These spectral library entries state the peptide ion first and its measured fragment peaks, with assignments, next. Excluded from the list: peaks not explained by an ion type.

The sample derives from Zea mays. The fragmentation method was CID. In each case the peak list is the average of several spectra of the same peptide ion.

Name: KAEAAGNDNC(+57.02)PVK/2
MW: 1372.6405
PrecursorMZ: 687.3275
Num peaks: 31
329.173 21 b3
343.226 36 y3
372.217 6 a4
400.211 26 b4
443.258 9 a5
471.248 35 b5
503.257 19 y4
516.206 16 b10 2+
528.268 13 b6
600.272 7 y5-NH3
617.297 49 y5
623.270 9 y12 2+
625.279 7 b7-NH3
642.312 9 b7
678.312 26 p-H2O 2+
678.804 100 p-NH3 2+
732.321 14 y6
740.309 8 b8-NH3
757.335 43 b8
846.365 21 y7
871.382 22 b9
886.362 6 y8-NH3
903.386 98 y8
974.422 74 y9
1031.405 45 b10
1045.460 62 y10
1156.497 7 y11-H2O
1157.483 8 y11-NH3
1174.498 50 y11
1227.529 18 b12
1245.535 42 y12
Estimated probability: 99%

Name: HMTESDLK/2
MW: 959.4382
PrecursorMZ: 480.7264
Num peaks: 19
269.103 23 b2
344.121 4 int. MTE-H2O
362.139 3 int. MTE
375.216 6 y3
462.250 18 y4
499.189 9 b4
568.206 11 b5-H2O
569.216 2 b5-H2O iso1
586.222 8 b5
591.290 14 y5
674.327 10 y6-H2O
683.235 26 b6-H2O
692.338 45 y6
701.246 100 b6
796.321 4 b7-H2O
805.358 9 y7-H2O
814.324 19 b7
815.339 7 b7 iso1
823.376 53 y7
Estimated probability: 99%